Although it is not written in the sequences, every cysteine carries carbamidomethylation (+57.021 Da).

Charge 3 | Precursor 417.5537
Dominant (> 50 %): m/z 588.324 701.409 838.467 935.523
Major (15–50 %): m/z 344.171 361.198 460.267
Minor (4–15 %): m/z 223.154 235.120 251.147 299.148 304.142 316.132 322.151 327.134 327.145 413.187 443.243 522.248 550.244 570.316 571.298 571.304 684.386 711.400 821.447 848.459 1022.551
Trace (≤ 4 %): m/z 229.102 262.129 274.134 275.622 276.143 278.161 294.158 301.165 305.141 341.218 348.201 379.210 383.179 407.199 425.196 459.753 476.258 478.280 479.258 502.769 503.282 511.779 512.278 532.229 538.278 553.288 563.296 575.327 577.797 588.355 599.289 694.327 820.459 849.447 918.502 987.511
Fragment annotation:
229.102 b2
235.120 internal PH
275.622 b5^2
304.142 internal SPH-H2O
316.132 b3
322.151 internal SPH
341.218 internal LQV
344.171 y2-NH3
348.201 internal PHL
361.198 y2
379.210 internal HLQ
413.187 b4
443.243 y3-NH3
459.753 y7-NH3^2
460.267 y3
476.258 internal PHLQ
478.280 internal HLQV
502.769 y8-H2O^2
511.779 y8^2
512.278 y8^2 iso1
522.248 a5
532.229 b5-H2O
550.244 b5
570.316 y4-H2O
571.298 y4-NH3
575.327 internal PHLQV
588.324 y4
684.386 y5-NH3
701.409 y5
821.447 y6-NH3
838.467 y6
918.502 y7-NH3
935.523 y7
1022.551 y8
Best match: PMSPHLQVWR (99%)
Modifications: none
Share of listed intensity explained: 84%
Backbone bonds with an ion: 7 of 9
Source protein: Succinate dehydrogenase cytochrome b556 subunit (sdhC, A0A0H3CDW7)
Organism: Caulobacter vibrioides
Measured neutral mass: 1249.639 Da

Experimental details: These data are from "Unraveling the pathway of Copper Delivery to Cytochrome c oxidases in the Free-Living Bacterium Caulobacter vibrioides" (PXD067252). The sample derives from Caulobacter vibrioides NA1000. Conditions of this sample: strain: NA1000; material: whole cells. Cleavage enzyme: trypsin. Source instrument: timsTOF Pro.